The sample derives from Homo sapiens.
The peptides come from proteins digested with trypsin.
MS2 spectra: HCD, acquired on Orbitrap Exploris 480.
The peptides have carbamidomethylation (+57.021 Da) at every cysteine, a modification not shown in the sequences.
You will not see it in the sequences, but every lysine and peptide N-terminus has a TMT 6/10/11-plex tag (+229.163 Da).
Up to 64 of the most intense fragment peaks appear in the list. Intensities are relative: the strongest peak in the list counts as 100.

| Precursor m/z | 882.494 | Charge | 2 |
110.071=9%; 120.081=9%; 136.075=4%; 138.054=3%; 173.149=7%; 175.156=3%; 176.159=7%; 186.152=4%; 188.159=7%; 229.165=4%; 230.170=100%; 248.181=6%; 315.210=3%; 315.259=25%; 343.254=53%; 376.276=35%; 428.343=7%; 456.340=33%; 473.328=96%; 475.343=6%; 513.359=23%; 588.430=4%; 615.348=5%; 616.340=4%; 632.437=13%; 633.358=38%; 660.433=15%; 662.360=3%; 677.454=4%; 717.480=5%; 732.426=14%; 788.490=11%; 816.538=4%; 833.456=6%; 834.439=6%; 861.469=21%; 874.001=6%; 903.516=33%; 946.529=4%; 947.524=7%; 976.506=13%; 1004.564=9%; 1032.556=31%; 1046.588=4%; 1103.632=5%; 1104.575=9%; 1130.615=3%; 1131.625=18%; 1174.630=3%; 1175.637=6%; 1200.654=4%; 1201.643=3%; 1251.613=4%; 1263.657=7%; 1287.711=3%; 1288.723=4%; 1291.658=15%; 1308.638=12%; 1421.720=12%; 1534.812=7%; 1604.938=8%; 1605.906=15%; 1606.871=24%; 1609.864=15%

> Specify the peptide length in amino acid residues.
Number of residues: 11.

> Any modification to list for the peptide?
None.

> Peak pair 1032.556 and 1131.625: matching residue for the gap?
The interval measures 99.069 and matches valine (V), residue mass 99.068.

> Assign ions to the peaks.
y1 +K at 376.276, y2 +P at 473.328, y3 +C at 633.358, y4 +V at 732.426, y5 +E at 861.469, y6 +D at 976.506, y8 +FQ at 1251.613, y9 +G at 1308.638, y10 +L at 1421.720, b1 +L at 343.254, b2 +L at 456.340, b3 +G at 513.359, b4 +F at 660.433, b5 +Q at 788.490, b6 +D at 903.516, b7 +E at 1032.556, b8 +V at 1131.625, b9 +C at 1291.658, y3-H2O at 615.348, y3-NH3 at 616.340, a1 at 315.259, a2 at 428.343, a4 at 632.437, a7 at 1004.564, a8 at 1103.632, a9 at 1263.657, imm(F) at 120.081, intact tag at 230.170

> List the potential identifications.
  LLGFQDEVCPK: 0.99

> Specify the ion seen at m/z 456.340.
m/z 456.340 is b2: the first 2 residues (LL), charge 1+.

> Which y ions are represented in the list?
y1, y2, y3, y4, y5, y6, y8, y9 and y10.

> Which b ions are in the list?
b1, b2, b3, b4, b5, b6, b7, b8 and b9.